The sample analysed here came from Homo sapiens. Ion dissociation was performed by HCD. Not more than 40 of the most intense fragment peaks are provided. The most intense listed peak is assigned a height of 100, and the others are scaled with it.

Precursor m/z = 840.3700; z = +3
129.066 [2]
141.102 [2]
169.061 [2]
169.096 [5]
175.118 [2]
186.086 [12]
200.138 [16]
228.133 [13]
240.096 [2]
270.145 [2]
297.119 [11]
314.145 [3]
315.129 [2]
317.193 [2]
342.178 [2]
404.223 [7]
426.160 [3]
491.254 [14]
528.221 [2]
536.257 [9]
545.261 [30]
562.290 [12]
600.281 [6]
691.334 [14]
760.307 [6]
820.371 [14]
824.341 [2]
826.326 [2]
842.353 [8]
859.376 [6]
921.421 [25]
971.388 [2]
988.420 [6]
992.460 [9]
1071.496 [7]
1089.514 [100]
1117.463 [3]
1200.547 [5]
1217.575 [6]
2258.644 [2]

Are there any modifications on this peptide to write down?
Nope.

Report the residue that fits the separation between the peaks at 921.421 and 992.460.
The gap amounts to 71.039; the matching residue is alanine (A) at residue mass 71.037.

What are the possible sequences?
1. NLNSDTDVEEGQQPATEEASSAAR (confidence 99%)

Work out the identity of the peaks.
PA-28 internal: 141.102
PA internal: 169.096
y1: 175.118
GQ internal: 186.086
a2: 200.138
b2: 228.133
PAT internal: 270.145
EGQ-18 internal: 297.119
GQQ internal: 314.145
EGQ internal: 315.129
y3: 317.193
b3: 342.178
y4: 404.223
y5: 491.254
y11-18^2+: 536.257
y11^2+: 545.261
y6: 562.290
y12-18^2+: 600.281
y7: 691.334
b7: 760.307
y8: 820.371
b8-17: 842.353
b8: 859.376
y9: 921.421
b9-17: 971.388
b9: 988.420
y10: 992.460
y11-18: 1071.496
y11: 1089.514
b10: 1117.463
y12-17: 1200.547
y12: 1217.575

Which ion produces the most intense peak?
What appears at m/z 1089.514 is y11, namely the last 11 residues (PATEEASSAAR), charge 1+.

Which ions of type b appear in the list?
b2, b3, b7, b8, b9 and b10.